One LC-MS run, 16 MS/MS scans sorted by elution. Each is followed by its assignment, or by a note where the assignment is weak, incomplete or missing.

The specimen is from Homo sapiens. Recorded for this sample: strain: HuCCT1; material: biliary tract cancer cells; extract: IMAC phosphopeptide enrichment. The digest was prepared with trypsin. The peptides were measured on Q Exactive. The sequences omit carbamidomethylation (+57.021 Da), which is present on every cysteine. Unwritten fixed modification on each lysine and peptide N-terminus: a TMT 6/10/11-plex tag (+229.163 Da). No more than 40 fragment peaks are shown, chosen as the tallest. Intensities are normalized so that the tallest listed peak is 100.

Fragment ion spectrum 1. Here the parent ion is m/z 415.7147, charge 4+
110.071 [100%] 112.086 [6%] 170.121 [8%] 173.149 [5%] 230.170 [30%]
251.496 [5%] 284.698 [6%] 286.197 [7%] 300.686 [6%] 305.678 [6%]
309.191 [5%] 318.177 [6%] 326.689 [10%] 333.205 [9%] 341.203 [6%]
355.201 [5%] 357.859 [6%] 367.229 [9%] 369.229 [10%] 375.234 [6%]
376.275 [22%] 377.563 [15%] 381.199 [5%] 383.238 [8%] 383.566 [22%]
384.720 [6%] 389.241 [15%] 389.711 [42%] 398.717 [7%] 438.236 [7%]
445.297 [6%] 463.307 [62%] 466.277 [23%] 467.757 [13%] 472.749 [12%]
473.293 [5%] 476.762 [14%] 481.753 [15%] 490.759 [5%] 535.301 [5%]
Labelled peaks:
mz,ion
376.275,y1
463.307,y2
300.686,y3^2
367.229,b1
326.689,b3^2
355.201,b4^2
445.297,y2-H2O
318.177,b3-NH3^2
389.711,b5-H3PO4^2
438.236,b6-H3PO4^2
481.753,b7-H3PO4^2
110.071,H immonium
112.086,R-NH3 immonium
230.170,intact tag
Top hit: HERGS[+79.9663]PSHSK
Certainty: 0.90
Close rivals: HERGSPS[+79.9663]HSK (prob. 0.05)
Localization is not certain.
PTMs: phosphorylation on S5 | Chemical formula: C61[13C]8H113N20[15N]2O23P | Protein: Mediator of RNA polymerase II transcription subunit 1 (MED1, Q15648) | Stretches of unproven order: E2-R3, S5-S7

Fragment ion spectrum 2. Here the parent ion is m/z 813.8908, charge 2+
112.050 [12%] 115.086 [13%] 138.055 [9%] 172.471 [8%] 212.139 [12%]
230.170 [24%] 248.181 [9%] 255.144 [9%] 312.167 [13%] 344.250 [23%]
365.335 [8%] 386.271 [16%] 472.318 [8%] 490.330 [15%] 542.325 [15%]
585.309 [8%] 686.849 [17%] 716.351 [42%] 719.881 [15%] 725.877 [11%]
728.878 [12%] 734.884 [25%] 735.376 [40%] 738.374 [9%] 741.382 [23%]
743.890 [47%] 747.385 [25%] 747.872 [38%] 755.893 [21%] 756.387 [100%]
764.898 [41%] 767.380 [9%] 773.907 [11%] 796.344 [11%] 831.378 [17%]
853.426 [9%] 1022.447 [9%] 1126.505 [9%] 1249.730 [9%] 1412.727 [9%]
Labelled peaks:
mz,ion
585.309,y7
716.351,y8
831.378,y9
386.271,b1
255.144,y2-NH3
312.167,y3-NH3
542.325,b3-H3PO4
764.898,parent-H3PO4^2
230.170,intact tag
Top hit: RSS[+79.9663]RDMAGGAGPR
Certainty: 0.60
Close rivals: RS[+79.9663]SRDMAGGAGPR (prob. 0.30)
Localization is not certain.
Protein: Kinesin light chain 2 (KLC2, Q9H0B6)

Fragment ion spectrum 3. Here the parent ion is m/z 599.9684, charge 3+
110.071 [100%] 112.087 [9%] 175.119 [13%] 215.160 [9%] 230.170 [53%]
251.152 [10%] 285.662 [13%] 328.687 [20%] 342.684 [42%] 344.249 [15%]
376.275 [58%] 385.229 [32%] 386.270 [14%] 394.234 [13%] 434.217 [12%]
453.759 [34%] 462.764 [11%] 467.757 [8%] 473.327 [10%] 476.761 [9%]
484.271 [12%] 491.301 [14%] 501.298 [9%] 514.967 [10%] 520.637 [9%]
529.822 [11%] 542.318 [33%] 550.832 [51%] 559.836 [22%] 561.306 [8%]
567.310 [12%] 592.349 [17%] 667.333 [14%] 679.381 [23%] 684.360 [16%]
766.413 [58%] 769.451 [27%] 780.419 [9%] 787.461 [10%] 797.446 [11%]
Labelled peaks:
mz,ion
376.275,y1
491.301,y2
592.349,y3
679.381,y4
766.413,y5
386.270,b1
501.298,b2
251.152,b2^2
484.271,b2-NH3
285.662,b3-H3PO4^2
684.360,b4-H3PO4
342.684,b4-H3PO4^2
797.446,b5-H3PO4
467.757,b6-H3PO4^2
567.310,parent-H3PO4^3
110.071,H immonium
112.087,R-NH3 immonium
230.170,intact tag
Top hit: RDS[+79.9663]NLHSSTDK
Certainty: 0.99
Close rivals: none
PTMs: phosphorylation on S3 | Chemical formula: C65[13C]8H123N20[15N]2O28P | Protein: MAP7 domain-containing protein 3 (MAP7D3, Q8IWC1) | Stretches of unproven order: S3-H6

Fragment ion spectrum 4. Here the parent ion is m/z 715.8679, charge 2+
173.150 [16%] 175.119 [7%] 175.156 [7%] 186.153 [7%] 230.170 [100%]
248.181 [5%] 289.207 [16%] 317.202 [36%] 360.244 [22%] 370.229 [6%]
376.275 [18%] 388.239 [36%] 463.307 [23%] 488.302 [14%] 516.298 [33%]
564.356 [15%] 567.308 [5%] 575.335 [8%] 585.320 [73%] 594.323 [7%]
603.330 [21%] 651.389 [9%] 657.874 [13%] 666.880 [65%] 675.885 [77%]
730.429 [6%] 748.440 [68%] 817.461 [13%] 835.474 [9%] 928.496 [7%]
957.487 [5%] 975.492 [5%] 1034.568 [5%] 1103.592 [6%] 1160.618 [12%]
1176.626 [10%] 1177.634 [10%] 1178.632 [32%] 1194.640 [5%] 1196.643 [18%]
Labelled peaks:
mz,ion
376.275,y1
463.307,y2
564.356,y3
651.389,y4
748.440,y5
317.202,b1
388.239,b2
516.298,b3
730.429,y5-H2O
817.461,y6-H3PO4
370.229,b2-H2O
585.320,b4-H3PO4
957.487,b8-H3PO4
289.207,a1
360.244,a2
488.302,a3
666.880,parent-H3PO4^2
230.170,intact tag
Top hit: SAQS[+79.9663]PSTSK
Certainty: 0.98
Close rivals: none
PTMs: phosphorylation on S4 | Chemical formula: C51[13C]8H102N13[15N]2O23P | Protein: E3 ubiquitin-protein ligase TRIP12 (TRIP12, Q14669) | Stretches of unproven order: none

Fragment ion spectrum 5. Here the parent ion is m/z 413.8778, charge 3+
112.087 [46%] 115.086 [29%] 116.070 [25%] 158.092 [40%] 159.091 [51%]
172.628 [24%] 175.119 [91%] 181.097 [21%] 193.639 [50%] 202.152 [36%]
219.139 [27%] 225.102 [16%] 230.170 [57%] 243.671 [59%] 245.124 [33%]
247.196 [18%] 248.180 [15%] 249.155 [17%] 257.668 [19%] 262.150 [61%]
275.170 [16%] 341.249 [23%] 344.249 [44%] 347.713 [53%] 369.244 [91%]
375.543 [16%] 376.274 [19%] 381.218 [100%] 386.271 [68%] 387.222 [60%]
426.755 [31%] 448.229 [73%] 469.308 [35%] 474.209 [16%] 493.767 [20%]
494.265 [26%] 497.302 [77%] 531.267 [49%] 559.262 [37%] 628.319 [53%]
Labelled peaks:
mz,ion
175.119,y1
262.150,y2
448.229,y3
386.271,b1
193.639,b1^2
257.668,b2^2
158.092,y1-NH3
245.124,y2-NH3
531.267,y4-H3PO4
628.319,y5-H3PO4
497.302,b2-NH3
249.155,b2-NH3^2
347.713,b4-H3PO4^2
381.218,parent-H3PO4^3
112.087,R-NH3 immonium
159.091,W immonium
230.170,intact tag
Top hit: RQPT[+79.9663]WSR
Certainty: 0.99
Close rivals: none
PTMs: phosphorylation on T4 | Chemical formula: C48[13C]4H84N16[15N]O16P | Protein: Tyrosine-protein phosphatase non-receptor type 14 (PTPN14, Q15678) | Stretches of unproven order: P3-T4

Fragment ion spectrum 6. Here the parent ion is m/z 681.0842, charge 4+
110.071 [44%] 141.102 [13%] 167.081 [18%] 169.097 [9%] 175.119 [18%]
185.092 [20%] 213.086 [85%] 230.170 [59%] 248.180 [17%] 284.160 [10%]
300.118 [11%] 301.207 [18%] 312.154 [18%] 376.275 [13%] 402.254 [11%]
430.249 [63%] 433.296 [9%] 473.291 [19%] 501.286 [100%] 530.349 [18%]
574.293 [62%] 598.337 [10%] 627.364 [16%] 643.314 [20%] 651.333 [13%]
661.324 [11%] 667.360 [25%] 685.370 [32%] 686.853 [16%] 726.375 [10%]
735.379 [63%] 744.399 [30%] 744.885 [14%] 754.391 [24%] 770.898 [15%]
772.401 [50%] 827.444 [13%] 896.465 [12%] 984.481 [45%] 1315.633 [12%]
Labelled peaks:
mz,ion
175.119,y1
574.293,y6
301.207,b1
430.249,b2
501.286,b3
598.337,b4
685.370,b5
772.401,b6
984.481,b8
643.314,y7-H3PO4
651.333,y11-H3PO4^2
686.853,y12-H3PO4^2
735.379,y13-H3PO4^2
770.898,y14-H3PO4^2
667.360,b5-H2O
754.391,b6-H2O
402.254,a2
473.291,a3
141.102,internal AP-CO
167.081,internal PS-H2O
169.097,internal AP
185.092,internal PS
213.086,internal PD
300.118,internal SPD
312.154,internal PDV
827.444,internal PAGKED
230.170,intact tag
Top hit: AEAPSSPDVAPAGKEDS[+79.9663]PSASGR
Certainty: 0.99
Close rivals: none
PTMs: phosphorylation on S17 | Chemical formula: C105[13C]8H184N29[15N]2O44P | Protein: PHD and RING finger domain-containing protein 1 (PHRF1, Q9P1Y6) | Stretches of unproven order: P7-D8, V9-S17, P18-G22

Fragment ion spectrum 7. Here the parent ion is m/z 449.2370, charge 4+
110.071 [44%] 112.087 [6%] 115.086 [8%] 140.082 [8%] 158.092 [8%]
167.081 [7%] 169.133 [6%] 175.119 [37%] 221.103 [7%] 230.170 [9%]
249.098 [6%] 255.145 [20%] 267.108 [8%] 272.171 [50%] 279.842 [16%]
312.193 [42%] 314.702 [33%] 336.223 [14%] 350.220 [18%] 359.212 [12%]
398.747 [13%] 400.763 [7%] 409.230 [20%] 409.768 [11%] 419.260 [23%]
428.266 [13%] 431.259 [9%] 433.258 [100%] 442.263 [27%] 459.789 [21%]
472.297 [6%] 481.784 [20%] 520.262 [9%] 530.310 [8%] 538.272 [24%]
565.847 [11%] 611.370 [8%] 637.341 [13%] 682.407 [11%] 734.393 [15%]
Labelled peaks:
mz,ion
175.119,y1
272.171,y2
409.230,y3
538.272,y4
637.341,y5
734.393,y6
359.212,b1
472.297,b2
314.702,b3^2
350.220,b4^2
398.747,b5^2
158.092,y1-NH3
255.145,y2-NH3
520.262,y4-H2O
611.370,b3-NH3
682.407,b4-NH3
433.258,b6-H3PO4^2
481.784,b7-H3PO4^2
530.310,b8-H3PO4^2
249.098,internal EH-H2O
267.108,internal EH
110.071,H immonium
112.087,R-NH3 immonium
230.170,intact tag
Top hit: ELRAPS[+79.9663]PPVEHPR
Certainty: 0.99
Close rivals: none
PTMs: phosphorylation on S6 | Chemical formula: C73[13C]4H126N22[15N]O24P | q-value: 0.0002 | Protein: Proline and serine-rich protein 2 (PROSER2, Q86WR7) | Stretches of unproven order: S6-P7

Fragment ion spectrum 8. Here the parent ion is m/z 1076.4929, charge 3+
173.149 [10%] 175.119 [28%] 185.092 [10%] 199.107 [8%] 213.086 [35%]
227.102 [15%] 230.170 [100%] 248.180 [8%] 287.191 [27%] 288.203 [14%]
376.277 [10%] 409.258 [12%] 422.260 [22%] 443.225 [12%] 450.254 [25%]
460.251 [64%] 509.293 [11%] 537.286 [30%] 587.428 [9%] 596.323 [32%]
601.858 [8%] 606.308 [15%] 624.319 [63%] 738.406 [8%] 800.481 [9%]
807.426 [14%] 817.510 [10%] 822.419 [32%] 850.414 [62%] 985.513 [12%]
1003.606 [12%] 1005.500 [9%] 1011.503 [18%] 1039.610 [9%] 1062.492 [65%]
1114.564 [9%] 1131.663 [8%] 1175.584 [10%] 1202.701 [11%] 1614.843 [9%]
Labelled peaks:
mz,ion
175.119,y1
460.251,y4
817.510,y5
409.258,y5^2
1003.606,y7
1131.663,y8
1202.701,y9
601.858,y9^2
738.406,y12^2
287.191,b1
450.254,b2
537.286,b3
624.319,b4
850.414,b6
1062.492,b8
1175.584,b9
443.225,y4-NH3
800.481,y5-NH3
606.308,b4-H2O
422.260,a2
509.293,a3
596.323,a4
822.419,a6
185.092,internal SP
199.107,internal PE-CO
213.086,internal PD
227.102,internal PE
230.170,intact tag
Top hit: GYSSPEPDIQDS[+79.9663]S[+79.9663]GSEAQSVKPSTR
Certainty: 0.65
Close rivals: GYSSPEPDIQDS[+79.9663]SGS[+79.9663]EAQSVKPSTR (prob. 0.20); GYSSPEPDIQDSS[+79.9663]GS[+79.9663]EAQSVKPSTR (prob. 0.15)
Localization is not certain.
Protein: Oxysterol-binding protein-related protein 8 (OSBPL8, Q9BZF1)

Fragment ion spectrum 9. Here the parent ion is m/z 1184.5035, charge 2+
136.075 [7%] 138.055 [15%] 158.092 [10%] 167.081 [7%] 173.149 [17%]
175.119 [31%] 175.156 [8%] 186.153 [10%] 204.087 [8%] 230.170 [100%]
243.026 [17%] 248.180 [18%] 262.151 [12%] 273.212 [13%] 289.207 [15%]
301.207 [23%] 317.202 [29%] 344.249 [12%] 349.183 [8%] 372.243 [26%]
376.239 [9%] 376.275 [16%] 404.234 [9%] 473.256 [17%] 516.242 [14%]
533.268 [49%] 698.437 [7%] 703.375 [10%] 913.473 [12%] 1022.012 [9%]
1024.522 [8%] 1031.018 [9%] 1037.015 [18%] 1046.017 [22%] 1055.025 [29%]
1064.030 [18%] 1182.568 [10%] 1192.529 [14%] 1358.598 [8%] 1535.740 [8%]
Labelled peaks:
mz,ion
175.119,y1
262.151,y2
349.183,y3
533.268,y5
703.375,y7
1182.568,y12
317.202,b1
404.234,b2
158.092,y1-NH3
516.242,y5-NH3
473.256,b3-H3PO4
289.207,a1
376.239,a2
136.075,Y immonium
230.170,intact tag
Top hit: SSS[+79.9663]M[+15.9949]S[+79.9663]SLTGAYTSGIPSSSR
Certainty: 0.25
Close rivals: SSS[+79.9663]M[+15.9949]SS[+79.9663]LTGAYTSGIPSSSR (prob. 0.25); SSS[+79.9663]M[+15.9949]SSLT[+79.9663]GAYTSGIPSSSR (prob. 0.15); SSSM[+15.9949]S[+79.9663]SLT[+79.9663]GAYTSGIPSSSR (prob. 0.05); other (prob. 0.30)
Localization is not certain.

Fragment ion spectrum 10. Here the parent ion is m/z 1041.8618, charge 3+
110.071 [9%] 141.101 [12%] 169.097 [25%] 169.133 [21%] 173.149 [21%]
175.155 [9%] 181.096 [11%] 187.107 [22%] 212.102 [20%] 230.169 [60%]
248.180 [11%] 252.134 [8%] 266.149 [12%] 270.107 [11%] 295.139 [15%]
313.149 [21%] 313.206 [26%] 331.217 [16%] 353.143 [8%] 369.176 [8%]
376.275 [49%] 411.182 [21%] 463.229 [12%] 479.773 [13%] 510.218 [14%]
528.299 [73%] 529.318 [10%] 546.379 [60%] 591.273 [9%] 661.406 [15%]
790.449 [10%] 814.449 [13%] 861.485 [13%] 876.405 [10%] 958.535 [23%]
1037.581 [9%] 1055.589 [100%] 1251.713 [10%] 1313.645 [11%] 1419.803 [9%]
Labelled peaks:
mz,ion
376.275,y1
546.379,y3
661.406,y4
790.449,y5
861.485,y6
958.535,y7
479.773,y7^2
1055.589,y8
528.299,y8^2
1251.713,y10
1419.803,y12
331.217,b1
529.318,b3
1037.581,y8-H2O
876.405,b6-H2O
141.101,internal PA-CO
169.097,internal PA
212.102,internal PN
266.149,internal PAP
270.107,internal PGD
295.139,internal PNT-H2O
313.149,internal PNT
510.218,internal PPAED
230.169,intact tag
Top hit: TPTPST[+79.9663]PGDTQPNTPAPVPPAEDGIK
Certainty: 0.25
Close rivals: TPTPSTPGDT[+79.9663]QPNTPAPVPPAEDGIK (prob. 0.20); T[+79.9663]PTPSTPGDTQPNTPAPVPPAEDGIK (prob. 0.15); TPTPSTPGDTQPNT[+79.9663]PAPVPPAEDGIK (prob. 0.15); other (prob. 0.25)
Localization is not certain.

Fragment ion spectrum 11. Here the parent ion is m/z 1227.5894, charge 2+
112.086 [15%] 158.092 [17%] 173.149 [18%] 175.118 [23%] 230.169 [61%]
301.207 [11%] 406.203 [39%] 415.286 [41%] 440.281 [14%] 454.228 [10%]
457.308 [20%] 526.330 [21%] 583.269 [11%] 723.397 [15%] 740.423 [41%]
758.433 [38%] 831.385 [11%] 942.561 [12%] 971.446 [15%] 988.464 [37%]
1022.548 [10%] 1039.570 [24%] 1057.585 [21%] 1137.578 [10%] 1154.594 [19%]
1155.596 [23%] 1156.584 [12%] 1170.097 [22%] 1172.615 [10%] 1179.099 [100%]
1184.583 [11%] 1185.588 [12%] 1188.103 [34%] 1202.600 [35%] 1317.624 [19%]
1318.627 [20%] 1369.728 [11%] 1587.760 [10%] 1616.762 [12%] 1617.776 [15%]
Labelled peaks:
mz,ion
175.118,y1
406.203,y4
988.464,y10
1202.600,y12
1317.624,y13
1616.762,y16
301.207,b1
457.308,b2
158.092,y1-NH3
971.446,y10-NH3
1184.583,y12-H2O
440.281,b2-NH3
526.330,b3-H3PO4
740.423,b5-H3PO4
1039.570,b8-H3PO4
1154.594,b9-H3PO4
454.228,internal PPSTA
583.269,internal PPSTAE
112.086,R-NH3 immonium
230.169,intact tag
1155.596,b9-H3PO4 M+1
1185.588,y12-H2O M+1
1318.627,y13 M+1
1617.776,y16 M+1
Top hit: ARS[+79.9663]VDALDDLTPPSTAESGSR
Certainty: 0.90
Close rivals: none
PTMs: phosphorylation on S3 | Chemical formula: C95[13C]4H166N28[15N]O41P | Protein: Lipolysis-stimulated lipoprotein receptor (LSR, Q86X29) | Stretches of unproven order: S3-D5, A6-D8, L10-T11, P12-E17, S18-S20

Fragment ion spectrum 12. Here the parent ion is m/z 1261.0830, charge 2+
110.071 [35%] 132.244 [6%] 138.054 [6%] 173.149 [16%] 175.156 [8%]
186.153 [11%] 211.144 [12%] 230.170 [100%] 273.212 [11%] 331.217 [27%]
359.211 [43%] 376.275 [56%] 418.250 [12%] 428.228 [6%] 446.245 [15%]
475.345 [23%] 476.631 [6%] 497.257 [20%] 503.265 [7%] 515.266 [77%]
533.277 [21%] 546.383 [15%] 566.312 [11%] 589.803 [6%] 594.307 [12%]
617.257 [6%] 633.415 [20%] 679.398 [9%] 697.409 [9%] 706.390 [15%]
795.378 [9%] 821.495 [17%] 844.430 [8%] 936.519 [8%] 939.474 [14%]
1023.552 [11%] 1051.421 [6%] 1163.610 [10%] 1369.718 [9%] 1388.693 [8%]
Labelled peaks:
mz,ion
376.275,y1
475.345,y2
546.383,y3
633.415,y4
821.495,y6
936.519,y7
1023.552,y8
359.211,b1
446.245,b2
533.277,b3
428.228,b2-H2O
515.266,b3-H2O
331.217,a1
418.250,a2
211.144,internal PL
230.170,intact tag
Top hit: ESSPLY[+79.9663]S[+79.9663]PTFSDSTSAVK
Certainty: 0.65
Close rivals: ESSPLYS[+79.9663]PT[+79.9663]FSDSTSAVK (prob. 0.15); ESS[+79.9663]PLYS[+79.9663]PTFSDSTSAVK (prob. 0.10); ESSPLY[+79.9663]SPT[+79.9663]FSDSTSAVK (prob. 0.05)
Localization is not certain.
Protein: Microtubule-associated protein 1B (MAP1B, P46821)

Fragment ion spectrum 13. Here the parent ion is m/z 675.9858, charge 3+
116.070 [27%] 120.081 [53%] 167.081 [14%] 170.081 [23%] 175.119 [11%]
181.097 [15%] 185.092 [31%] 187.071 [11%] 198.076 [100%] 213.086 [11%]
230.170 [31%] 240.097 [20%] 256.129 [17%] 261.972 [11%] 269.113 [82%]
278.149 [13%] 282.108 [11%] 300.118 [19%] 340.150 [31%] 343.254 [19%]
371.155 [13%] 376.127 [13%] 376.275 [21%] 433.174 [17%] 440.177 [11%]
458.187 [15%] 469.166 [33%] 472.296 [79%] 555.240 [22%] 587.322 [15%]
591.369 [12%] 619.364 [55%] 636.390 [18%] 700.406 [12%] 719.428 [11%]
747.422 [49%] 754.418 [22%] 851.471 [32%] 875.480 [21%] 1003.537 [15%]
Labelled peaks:
mz,ion
116.070,y1
343.254,b1
472.296,b2
619.364,b3
747.422,b4
875.480,b5
1003.537,b6
185.092,y2-H3PO4
256.129,y3-H3PO4
371.155,y4-H3PO4
458.187,y5-H3PO4
555.240,y6-H3PO4
591.369,a3
719.428,a4
187.071,internal GE
282.108,internal PSD-H2O
300.118,internal PSD
120.081,F immonium
230.170,intact tag
Top hit: LEFQQQLGEAPSDAS[+79.9663]P
Certainty: 0.95
Close rivals: none
PTMs: phosphorylation on S15 | Chemical formula: C82[13C]4H134N20[15N]O33P | Protein: Bublin coiled-coil protein (BBLN, Q9BUW7) | Stretches of unproven order: L7-S15

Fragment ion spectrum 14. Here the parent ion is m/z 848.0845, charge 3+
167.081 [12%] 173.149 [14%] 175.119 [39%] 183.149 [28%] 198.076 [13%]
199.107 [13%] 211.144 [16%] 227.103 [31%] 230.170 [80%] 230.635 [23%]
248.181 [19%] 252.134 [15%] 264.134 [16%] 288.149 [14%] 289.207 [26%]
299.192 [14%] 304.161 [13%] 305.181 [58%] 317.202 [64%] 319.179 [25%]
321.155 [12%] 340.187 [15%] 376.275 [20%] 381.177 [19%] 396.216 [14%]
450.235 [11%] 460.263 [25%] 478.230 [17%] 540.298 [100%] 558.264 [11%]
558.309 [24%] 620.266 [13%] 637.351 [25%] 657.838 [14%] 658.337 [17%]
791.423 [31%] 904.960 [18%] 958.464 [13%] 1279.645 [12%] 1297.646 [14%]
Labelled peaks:
mz,ion
175.119,y1
304.161,y2
460.263,y3
230.635,y3^2
288.149,y4^2
657.838,y11^2
558.264,y4-NH3
958.464,y8-NH3
1297.646,y11-NH3
540.298,b4-H3PO4
620.266,b4-H2O
637.351,b5-H3PO4
791.423,b7-H3PO4
252.134,internal PPG
340.187,internal PEL
381.177,internal PGPE
478.230,internal PPGPE
230.170,intact tag
658.337,y11^2 M+1
Top hit: S[+79.9663]PGSPPGPELPIETALDDRER
Certainty: 0.60
Close rivals: SPGS[+79.9663]PPGPELPIETALDDRER (prob. 0.30)
Localization is not certain.
Protein: Partitioning defective 3 homolog (PARD3, Q8TEW0)

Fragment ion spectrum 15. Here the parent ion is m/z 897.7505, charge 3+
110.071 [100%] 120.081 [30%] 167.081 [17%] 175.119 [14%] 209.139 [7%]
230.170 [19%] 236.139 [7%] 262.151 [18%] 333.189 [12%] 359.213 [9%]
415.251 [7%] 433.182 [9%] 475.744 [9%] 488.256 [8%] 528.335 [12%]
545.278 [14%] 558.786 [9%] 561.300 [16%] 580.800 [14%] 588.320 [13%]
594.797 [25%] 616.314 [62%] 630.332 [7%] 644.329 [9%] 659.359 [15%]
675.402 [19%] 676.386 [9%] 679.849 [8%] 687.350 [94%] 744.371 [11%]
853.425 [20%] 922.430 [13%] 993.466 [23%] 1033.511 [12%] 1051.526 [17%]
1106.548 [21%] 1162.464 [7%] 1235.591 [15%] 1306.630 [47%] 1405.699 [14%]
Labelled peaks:
mz,ion
175.119,y1
333.189,y3
561.300,y5
922.430,y8
993.466,y9
1106.548,y10
1235.591,y11
1306.630,y12
1405.699,y13
359.213,b1
488.256,b2
545.278,b3
616.314,b4
687.350,b5
853.425,b7-H3PO4
1051.526,b9-H3PO4
594.797,b10-H3PO4^2
644.329,b11-H3PO4^2
679.849,b12-H3PO4^2
744.371,b13-H3PO4^2
588.320,a4
659.359,a5
110.071,H immonium
230.170,intact tag
Top hit: EEGAAPS[+79.9663]PTHVAELATMEVESAR
Certainty: 0.85
Close rivals: other (prob. 0.15)
PTMs: phosphorylation on S7 | Chemical formula: C107[13C]4H181N29[15N]O43PS | Protein: Sorting nexin-15 (SNX15, Q9NRS6) | Stretches of unproven order: P6-H10, T16-E18, V19-E20, S21-A22

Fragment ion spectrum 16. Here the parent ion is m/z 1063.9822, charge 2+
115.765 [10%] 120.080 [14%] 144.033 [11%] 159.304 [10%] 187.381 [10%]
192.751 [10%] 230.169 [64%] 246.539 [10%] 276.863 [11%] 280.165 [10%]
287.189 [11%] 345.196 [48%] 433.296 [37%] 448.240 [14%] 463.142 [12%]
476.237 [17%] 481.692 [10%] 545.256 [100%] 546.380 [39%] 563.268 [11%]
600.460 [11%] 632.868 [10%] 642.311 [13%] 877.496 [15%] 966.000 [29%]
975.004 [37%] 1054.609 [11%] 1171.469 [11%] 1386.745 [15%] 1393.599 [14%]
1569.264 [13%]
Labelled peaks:
mz,ion
433.296,y2
546.380,y3
877.496,y6
345.196,b1
476.237,b2
1386.745,y11-H3PO4
545.256,b3-H3PO4
642.311,b4-H3PO4
448.240,a2
230.169,intact tag
Top hit: DMS[+79.9663]PLS[+79.9663]ETEMALGK
Certainty: 0.60
Close rivals: DMS[+79.9663]PLSET[+79.9663]EMALGK (prob. 0.35)
Localization is not certain.
Protein: Microtubule-associated protein 4 (MAP4, P27816)